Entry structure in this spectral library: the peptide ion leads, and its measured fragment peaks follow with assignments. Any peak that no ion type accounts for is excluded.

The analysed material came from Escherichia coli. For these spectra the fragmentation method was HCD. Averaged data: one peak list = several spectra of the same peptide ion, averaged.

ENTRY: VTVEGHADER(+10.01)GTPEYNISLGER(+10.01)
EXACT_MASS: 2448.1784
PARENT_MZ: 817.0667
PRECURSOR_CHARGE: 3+
102.055: 97 [immonium E], 110.071: 738 [immonium H], 136.075: 258 [immonium Y], 167.092: 166 [internal GH-CO], 173.128: 982 [a2]
183.112: 519 [b2-H2O], 185.127: 572 [y1], 195.087: 216 [internal GH], 199.107: 91 [internal TP], 209.103: 70 [internal HA]
227.102: 134 [internal PE], 229.118: 108 [internal VE], 282.180: 255 [b3-H2O], 371.190: 131 [y3], 381.151: 59 [internal GHAD]
484.274: 129 [y4], 504.207: 75 [internal PEYN], 571.306: 448 [y5], 684.389: 193 [y6], 756.388: 178 [y13^2]
798.434: 233 [y7], 811.904: 160 [y14-H2O^2], 820.909: 999 [y14^2], 878.422: 165 [y15^2], 913.940: 369 [y16^2]
961.497: 300 [y8], 982.470: 210 [y17^2], 1001.971: 69 [y18-H2O^2], 1010.981: 615 [y18^2], 1066.496: 171 [y19-H2O^2]
1075.501: 452 [y19^2], 1090.536: 88 [y9], 1125.035: 253 [y20^2], 1175.557: 86 [y21^2], 1187.590: 352 [y10]
1345.660: 151 [y12]
Confidence in the match: confident, 99%

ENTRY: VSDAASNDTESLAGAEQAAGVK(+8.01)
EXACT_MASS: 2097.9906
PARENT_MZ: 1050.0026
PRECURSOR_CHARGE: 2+
101.071: 127 [immonium Q], 137.116: 357 [y1-H2O], 143.081: 156 [internal AA], 155.127: 468 [y1], 159.076: 222 [internal AS]
159.112: 150 [a2], 169.097: 180 [b2-H2O], 185.127: 163 [internal LA], 187.071: 290 [internal DA], 187.107: 226 [b2]
201.086: 114 [internal AE], 201.123: 103 [internal SL], 202.082: 159 [internal SN], 203.066: 316 [internal SD], 230.076: 104 [internal ND]
230.113: 112 [internal AAS], 254.195: 124 [y2], 256.092: 145 [internal SDA-H2O], 274.103: 999 [internal SDA], 284.123: 499 [b3-H2O]
302.134: 619 [b3], 311.216: 512 [y3], 317.108: 157 [internal SND], 345.173: 141 [a4], 355.160: 119 [b4-H2O]
373.170: 229 [b4], 382.253: 666 [y4], 386.166: 105 [internal GAEQ], 388.145: 111 [internal ASND], 444.207: 135 [b5]
453.290: 546 [y5], 564.321: 219 [y6-NH3], 581.348: 347 [y6], 710.392: 328 [y7], 781.430: 182 [y8]
838.449: 852 [y9], 909.485: 784 [y10], 1022.570: 257 [y11], 1109.601: 416 [y12], 1238.644: 154 [y13]
1339.691: 118 [y14]
Confidence in the match: confident, 99%

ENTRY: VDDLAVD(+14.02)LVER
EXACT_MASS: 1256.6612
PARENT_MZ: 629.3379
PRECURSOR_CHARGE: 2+
102.055: 255 [immonium E], 158.093: 230 [y1-NH3], 175.119: 999 [y1], 187.107: 441 [a2], 215.102: 359 [b2]
287.136: 158 [y2-NH3], 330.130: 778 [b3], 344.146: 210 [internal DDL], 415.180: 174 [internal DDLA], 441.270: 213 [internal VD(+14.02)LV]
516.313: 305 [y4], 645.356: 402 [y5], 744.422: 588 [y6], 815.461: 756 [y7], 1043.567: 201 [y9]
Confidence in the match: confident, 98%